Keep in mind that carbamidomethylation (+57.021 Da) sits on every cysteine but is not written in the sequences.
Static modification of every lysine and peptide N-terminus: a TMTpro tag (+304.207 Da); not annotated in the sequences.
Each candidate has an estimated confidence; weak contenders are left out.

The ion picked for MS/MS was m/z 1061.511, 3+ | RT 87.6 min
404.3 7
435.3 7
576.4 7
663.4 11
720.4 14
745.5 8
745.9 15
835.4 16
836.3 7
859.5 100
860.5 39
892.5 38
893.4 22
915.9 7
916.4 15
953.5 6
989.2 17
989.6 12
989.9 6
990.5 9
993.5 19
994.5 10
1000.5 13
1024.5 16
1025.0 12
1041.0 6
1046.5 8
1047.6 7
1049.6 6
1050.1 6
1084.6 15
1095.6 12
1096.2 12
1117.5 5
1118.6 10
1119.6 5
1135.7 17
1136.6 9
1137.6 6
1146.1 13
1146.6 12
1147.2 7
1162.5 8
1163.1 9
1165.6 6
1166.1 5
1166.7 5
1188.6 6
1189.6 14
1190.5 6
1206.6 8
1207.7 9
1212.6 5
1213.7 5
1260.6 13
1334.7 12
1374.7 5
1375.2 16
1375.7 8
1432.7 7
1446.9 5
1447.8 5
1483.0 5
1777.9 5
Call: VGDSPVPGAGAYADDTAGAAAATGDGDILM[Oxidation]R
Confidence: 99%
Other contenders: none
Formula: C127[13C]7H213N35[15N]2O50S
Calculated mass: 3181.5158 Da
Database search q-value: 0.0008
Precursor neutral mass: 3181.511 Da
Residues whose order the peaks leave open: G2-D3, S4-V6, P7-A9, G10-A11, D14-T16, G26-I28, L29-R31
Peak labels:
| m/z | ion |
|---|---|
| 435.3 | y(3) +LM[Oxidation]R |
| 720.4 | y(6) +GDI |
| 835.4 | y(7) +D |
| 892.5 | y(8) +G |
| 993.5 | y(9) +T |
| 1135.7 | y(11) +AA |
| 1206.6 | y(12) +A |
| 1334.7 | y(14) +GA |
| 1050.1 | y(22)++ |
| 1162.5 | y(25)++ +PGA |
| 404.3 | b(1) +V |
| 576.4 | b(3) +GD |
| 859.5 | b(6) +SPV |
| 1084.6 | b(9) +PGA |
| 1212.6 | b(11) +GA |
| 1375.7 | b(12) +Y |
| 1446.9 | b(13) +A |
| 1777.9 | b(16) +DDT |
| 953.5 | b(18)++ +AG |
| 989.2 | b(19)++ +A |
| 1024.5 | b(20)++ +A |
| 1095.6 | b(22)++ +AA |
| 1146.1 | b(23)++ +T |
| 1374.7 | b(28)++ |
| 1046.5 | y(10)-H2O |
| 1117.5 | y(11)-H2O |
| 1118.6 | y(11)-NH3 |
| 1188.6 | y(12)-H2O |
| 1189.6 | y(12)-NH3 |
| 1041.0 | y(22)-H2O++ |
| 915.9 | b(17)-H2O++ |
| 1165.6 | b(24)-H2O++ |
| 663.4 | y(5) or b(4) |
| 836.3 | y(7) isotope |
| 860.5 | b(6) isotope |
| 893.4 | y(8) isotope |
| 994.5 | y(9) isotope |
| 1119.6 | y(11)-NH3 isotope |
| 1136.6 | y(11) isotope |
| 1190.5 | y(12)-NH3 isotope |
| 1213.7 | b(11) isotope |
| 1447.8 | b(13) isotope |

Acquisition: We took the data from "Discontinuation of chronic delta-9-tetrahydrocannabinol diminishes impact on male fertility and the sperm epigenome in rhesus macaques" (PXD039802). The biological material was derived from Macaca mulatta. The sample: run type: fraction series; material: seminal fluid; mixed conditions: pre-THC, moderate THC, heavy THC and post-discontinuation samples plus pooled reference. The peptides come from proteins digested with trypsin. The measurements were made on Orbitrap Fusion. The fragment scans are low resolution (about ±0.5 m/z).